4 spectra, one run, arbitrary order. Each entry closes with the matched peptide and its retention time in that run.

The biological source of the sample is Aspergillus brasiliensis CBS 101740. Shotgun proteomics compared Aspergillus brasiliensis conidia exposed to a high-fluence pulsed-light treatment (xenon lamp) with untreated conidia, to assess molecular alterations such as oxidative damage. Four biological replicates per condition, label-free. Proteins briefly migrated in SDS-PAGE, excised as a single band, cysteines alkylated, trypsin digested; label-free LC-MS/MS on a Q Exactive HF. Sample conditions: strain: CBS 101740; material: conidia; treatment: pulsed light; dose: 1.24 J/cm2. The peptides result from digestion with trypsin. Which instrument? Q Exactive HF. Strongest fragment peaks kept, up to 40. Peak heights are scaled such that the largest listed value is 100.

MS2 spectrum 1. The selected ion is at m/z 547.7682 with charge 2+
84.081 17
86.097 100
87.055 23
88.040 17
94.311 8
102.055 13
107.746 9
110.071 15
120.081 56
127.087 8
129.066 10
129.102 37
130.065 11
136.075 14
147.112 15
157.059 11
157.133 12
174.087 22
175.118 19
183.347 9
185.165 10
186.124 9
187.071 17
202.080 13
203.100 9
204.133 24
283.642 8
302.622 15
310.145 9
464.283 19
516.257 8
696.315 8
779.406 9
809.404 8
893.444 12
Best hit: NSNWEFLGK
Match confidence: firm, 99%
Also possible: n/a
Annotated peaks:
- imm. L/I, 86.097
- imm. F, 120.081
- y1-H2O, 129.102
- y2, 204.133
- a1, 87.055
- a2, 174.087
- y4, 464.283
- imm. K-NH3, 84.081
- y1, 147.112
- imm. E, 102.055
- b2, 202.080
- y7, 893.444
- y2-H2O, 186.124
- y6, 779.406
tR = 50.6 min

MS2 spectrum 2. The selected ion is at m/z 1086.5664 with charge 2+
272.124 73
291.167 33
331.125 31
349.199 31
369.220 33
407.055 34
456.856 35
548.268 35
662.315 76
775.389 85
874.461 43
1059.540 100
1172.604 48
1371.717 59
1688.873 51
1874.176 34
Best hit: VGDVLDTTAQINAVINQESGK
Match confidence: firm, 99%
Also possible: n/a
Annotated peaks:
- y10, 1059.540
- y7, 775.389
- y6, 662.315
- b3, 272.124
- y13, 1371.717
- y16, 1688.873
- y11, 1172.604
- y8, 874.461
- y5, 548.268
- y3, 291.167
tR = 78.3 min

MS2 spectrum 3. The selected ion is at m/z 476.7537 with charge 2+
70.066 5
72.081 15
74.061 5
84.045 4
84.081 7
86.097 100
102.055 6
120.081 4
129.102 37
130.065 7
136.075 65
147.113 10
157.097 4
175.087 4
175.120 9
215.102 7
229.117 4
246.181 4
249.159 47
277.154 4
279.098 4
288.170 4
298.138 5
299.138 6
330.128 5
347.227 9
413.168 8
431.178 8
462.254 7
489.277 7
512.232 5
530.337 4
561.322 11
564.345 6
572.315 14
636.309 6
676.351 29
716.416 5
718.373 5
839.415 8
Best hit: LYDVDTVK
Match confidence: firm, 99%
Also possible: n/a
Annotated peaks:
- imm. L/I, 86.097
- imm. Y, 136.075
- a2, 249.159
- y1-H2O, 129.102
- y6, 676.351
- imm. V, 72.081
- y5, 561.322
- y1, 147.113
- y3, 347.227
- y7, 839.415
- int(DVDT), 431.178
- imm. K-NH3, 84.081
- y4, 462.254
- int(DV), 215.102
- int(DVD), 330.128
- imm. T, 74.061
- y2, 246.181
- int(YD), 279.098
- b2, 277.154
tR = 30.0 min

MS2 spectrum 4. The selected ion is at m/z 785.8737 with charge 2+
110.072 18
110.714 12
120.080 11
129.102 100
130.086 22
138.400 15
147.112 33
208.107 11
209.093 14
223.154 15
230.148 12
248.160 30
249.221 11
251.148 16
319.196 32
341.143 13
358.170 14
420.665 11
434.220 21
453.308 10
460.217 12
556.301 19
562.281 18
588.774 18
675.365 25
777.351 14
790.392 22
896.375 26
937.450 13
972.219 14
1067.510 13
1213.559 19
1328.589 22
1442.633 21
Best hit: KNDFEFDIQDATK
Match confidence: firm, 99%
Also possible: n/a
Annotated peaks:
- y1-H2O, 129.102
- y1, 147.112
- y3, 319.196
- y2, 248.160
- b7, 896.375
- y6, 675.365
- y7, 790.392
- y11, 1328.589
- y1-NH3, 130.086
- y4, 434.220
- y12, 1442.633
- y10, 1213.559
- y5, 562.281
- b3, 358.170
- precursor-NH3++, 777.351
- y8, 937.450
- b3-NH3, 341.143
- y2-H2O, 230.148
- imm. F, 120.080
tR = 48.8 min